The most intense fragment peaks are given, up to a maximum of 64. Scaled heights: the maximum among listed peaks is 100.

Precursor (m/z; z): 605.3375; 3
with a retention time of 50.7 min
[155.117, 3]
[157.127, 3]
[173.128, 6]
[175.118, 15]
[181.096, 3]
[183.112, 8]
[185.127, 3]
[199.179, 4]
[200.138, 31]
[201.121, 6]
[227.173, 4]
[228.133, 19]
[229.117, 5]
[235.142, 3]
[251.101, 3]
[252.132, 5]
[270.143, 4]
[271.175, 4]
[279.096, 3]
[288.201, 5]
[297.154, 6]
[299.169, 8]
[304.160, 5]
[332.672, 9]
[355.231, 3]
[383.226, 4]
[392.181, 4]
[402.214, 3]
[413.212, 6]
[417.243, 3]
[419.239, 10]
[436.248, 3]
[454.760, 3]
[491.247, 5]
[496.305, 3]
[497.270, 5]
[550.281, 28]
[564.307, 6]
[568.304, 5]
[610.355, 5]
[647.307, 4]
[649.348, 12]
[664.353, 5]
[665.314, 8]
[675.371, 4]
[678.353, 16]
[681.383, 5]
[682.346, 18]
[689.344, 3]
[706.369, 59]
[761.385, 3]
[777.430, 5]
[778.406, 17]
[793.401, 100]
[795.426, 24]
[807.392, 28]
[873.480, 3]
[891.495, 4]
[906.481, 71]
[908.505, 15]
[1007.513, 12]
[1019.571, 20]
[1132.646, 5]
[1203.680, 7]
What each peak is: 793.401 y7; 906.481 y8; 706.369 y6; 200.138 a2; 550.281 y4; 795.426 b8; 1019.571 y9; 228.133 b2; 682.346 b7; 778.406 b8-NH3; 175.118 y1; 908.505 b9; 649.348 y5; 419.239 y3; 665.314 b7-NH3; 299.169 b3; 183.112 LS-H2O internal; 1203.680 y11; 413.212 b4; 201.121 LS internal; 173.128 LS-CO internal; 777.430 b8-H2O; 288.201 y2; 1132.646 y10; 252.132 PTA-H2O internal; 383.226 PTAL internal; 891.495 b9-NH3; 271.175 a3; 270.143 PTA internal; 227.173 LL internal; 199.179 LL-CO internal; 689.344 y6-NH3; 185.127 LA internal; 402.214 y3-NH3
Peptide: NLANPTALLLSGVMMLR - 0.99
Modified residues: none; Formula: C79H140N22O22S2; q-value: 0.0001; Measured neutral mass: 1812.991 Da

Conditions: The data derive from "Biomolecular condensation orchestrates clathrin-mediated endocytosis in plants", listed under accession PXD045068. Taxonomy: Arabidopsis thaliana. Recorded for this sample: strain: PSB-D; material: cell suspension culture. Digestion: trypsin. The instrument used was Q Exactive.